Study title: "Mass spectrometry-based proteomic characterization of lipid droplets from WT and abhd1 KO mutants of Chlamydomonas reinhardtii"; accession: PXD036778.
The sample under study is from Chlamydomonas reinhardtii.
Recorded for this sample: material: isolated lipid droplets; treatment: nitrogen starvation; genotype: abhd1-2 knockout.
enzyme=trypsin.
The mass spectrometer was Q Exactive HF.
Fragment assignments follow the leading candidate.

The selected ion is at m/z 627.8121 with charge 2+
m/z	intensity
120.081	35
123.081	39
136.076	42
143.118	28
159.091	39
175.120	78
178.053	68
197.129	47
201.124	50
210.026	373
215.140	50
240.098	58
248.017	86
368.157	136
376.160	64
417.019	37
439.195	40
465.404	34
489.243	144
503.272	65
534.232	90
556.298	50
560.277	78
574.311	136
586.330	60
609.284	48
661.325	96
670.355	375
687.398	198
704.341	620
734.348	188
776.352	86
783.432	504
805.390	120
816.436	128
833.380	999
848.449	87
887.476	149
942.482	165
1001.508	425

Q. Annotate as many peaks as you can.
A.
175.120 y1 +R
503.272 y4 +AAW
574.311 y5 +A
687.398 y6 +L
816.436 y7 +E
887.476 y8 +A
240.098 b2 +[-17.0265]-QQ
368.157 b3 +Q
439.195 b4 +A
734.348 b7-H2O
805.390 b8-H2O
159.091 Imm-W

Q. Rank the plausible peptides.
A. [-17.0265]-QQQAELAAAWR
Conf.: 99%

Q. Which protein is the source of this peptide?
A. Endonuclease/exonuclease/phosphatase domain-containing protein (CHLRE_17g733950v5, A0A2K3CR77), residues 216 to 226.

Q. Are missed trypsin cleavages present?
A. None present.